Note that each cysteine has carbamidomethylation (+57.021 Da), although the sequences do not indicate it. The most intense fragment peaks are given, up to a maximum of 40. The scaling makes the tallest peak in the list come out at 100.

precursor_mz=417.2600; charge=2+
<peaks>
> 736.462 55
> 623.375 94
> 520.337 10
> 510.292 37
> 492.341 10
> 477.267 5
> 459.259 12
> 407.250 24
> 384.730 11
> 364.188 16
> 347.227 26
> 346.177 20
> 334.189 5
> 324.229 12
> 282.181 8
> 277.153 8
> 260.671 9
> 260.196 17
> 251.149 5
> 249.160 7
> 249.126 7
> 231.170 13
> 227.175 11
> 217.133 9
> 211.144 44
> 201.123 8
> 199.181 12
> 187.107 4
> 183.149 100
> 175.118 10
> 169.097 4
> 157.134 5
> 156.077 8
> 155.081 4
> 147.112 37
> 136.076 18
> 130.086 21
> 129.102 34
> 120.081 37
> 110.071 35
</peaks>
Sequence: PIIYSIK [very low] / PIIYSLK [very low] / PLIYSLK [very low] / PLIYTVK [very low]
Fragment matches (top candidate): 147.112 is y1, 260.196 is y2, 347.227 is y3, 510.292 is y4, 623.375 is y5, 736.462 is y6, 211.144 is b2, 324.229 is b3, 129.102 is y1-H2O, 130.086 is y1-NH3, 183.149 is a2, 199.181 is internal II-CO, 201.123 is internal SI, 227.175 is internal II, 249.160 is internal IY-CO, 277.153 is internal IY, 346.177 is internal IYS-H2O, 364.188 is internal IYS, 477.267 is internal IIYS, 136.076 is Y immonium

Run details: Sample details: run type: standard; material: synthetic tryptic peptide pool. Measured on Orbitrap Fusion ETD (HCD). The sample consists of synthetic peptides.